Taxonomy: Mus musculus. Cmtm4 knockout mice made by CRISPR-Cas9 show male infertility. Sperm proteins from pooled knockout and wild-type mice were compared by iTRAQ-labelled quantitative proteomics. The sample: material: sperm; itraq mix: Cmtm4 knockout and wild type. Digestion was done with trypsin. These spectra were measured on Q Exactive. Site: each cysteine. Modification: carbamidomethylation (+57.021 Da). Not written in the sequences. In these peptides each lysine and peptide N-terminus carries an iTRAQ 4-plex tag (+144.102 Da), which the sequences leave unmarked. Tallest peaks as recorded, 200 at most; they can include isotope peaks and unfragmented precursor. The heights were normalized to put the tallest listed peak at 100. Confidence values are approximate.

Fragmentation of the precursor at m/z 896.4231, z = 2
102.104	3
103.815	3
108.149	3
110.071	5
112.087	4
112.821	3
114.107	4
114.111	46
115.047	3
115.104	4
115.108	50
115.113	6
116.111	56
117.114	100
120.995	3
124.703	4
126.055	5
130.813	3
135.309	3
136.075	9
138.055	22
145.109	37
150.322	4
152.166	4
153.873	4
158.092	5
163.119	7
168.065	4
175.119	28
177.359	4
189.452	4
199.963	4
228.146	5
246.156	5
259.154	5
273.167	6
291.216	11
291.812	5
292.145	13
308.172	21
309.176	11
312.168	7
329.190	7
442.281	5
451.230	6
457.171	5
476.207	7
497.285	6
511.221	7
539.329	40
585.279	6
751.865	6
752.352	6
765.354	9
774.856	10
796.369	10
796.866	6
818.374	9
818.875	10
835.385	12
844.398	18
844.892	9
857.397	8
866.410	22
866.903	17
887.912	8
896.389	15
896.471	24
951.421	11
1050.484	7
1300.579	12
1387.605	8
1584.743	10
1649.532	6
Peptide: M(ox)ISSYVGENAEFER
Confidence: 0.99
PTMs: oxidation on M1 | Molecular formula: C74[13C]3H118N19[15N]O27S | Mass error: +2.8 ppm | Share of listed intensity explained: 49% | Bonds covered: 8 of 13 | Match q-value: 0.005 | Precursor neutral mass: 1790.832 Da
Ion assignments: 112.087 = Imm-R-NH3 | 114.107 = tag reporter | 114.111 = tag reporter | 115.104 = tag reporter | 115.108 = tag reporter | 115.113 = tag reporter | 116.111 = tag reporter | 117.114 = tag reporter | 136.075 = Imm-Y | 145.109 = whole tag | 158.092 = y1-NH3 | 175.119 = y1 | 292.145 = b1 | 451.230 = y3 | 476.207 = y8²⁺ | 765.354 = y6 | 887.912 = prec-NH3²⁺ | 951.421 = y8 | 1050.484 = y9 | 1300.579 = y11 | 1387.605 = y12